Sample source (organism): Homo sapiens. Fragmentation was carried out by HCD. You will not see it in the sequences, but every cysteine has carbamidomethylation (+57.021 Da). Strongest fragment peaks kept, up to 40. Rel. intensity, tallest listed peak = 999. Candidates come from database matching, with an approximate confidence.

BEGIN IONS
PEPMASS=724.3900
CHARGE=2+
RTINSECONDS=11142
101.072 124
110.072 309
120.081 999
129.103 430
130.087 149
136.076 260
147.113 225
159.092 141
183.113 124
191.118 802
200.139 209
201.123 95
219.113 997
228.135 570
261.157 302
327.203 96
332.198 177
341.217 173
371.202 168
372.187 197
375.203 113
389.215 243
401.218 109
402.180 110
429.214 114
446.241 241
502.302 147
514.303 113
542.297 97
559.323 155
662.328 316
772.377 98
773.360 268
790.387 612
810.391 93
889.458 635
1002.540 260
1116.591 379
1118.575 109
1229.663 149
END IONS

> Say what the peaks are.
ion	m/z
y1	147.113
y2	261.157
y3	389.215
y4	502.302
y5	662.328
y6	790.387
y7	889.458
y8	1002.540
y9	1116.591
y10	1229.663
b2	219.113
b3	332.198
b4	446.241
b5	559.323
y1-H2O	129.103
y1-NH3	130.087
y3-H2O	371.202
y3-NH3	372.187
y6-NH3	773.360
b4-NH3	429.214
b5-NH3	542.297
a2	191.118
internal-LN-CO	200.139
internal-LN	228.135
internal-NLV	327.203
internal-LNL	341.217
internal-FLN	375.203
internal-QCI	402.180
imm(Q)	101.072
imm(F)	120.081

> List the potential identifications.
AFLNLVQCIQNK
Reliability: 0.99

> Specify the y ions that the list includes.
y1, y2, y3, y4, y5, y6, y7, y8, y9 and y10.

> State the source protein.
Annexin A2 (ANXA2, P07355), residues 255 to 266.

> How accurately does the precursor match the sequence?
Theoretical m/z 724.3899; mass error +0.1 ppm.

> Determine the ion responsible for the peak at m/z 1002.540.
The ion y8 gives the peak at m/z 1002.540; it corresponds to the last 8 residues (LVQCIQNK), charge 1+.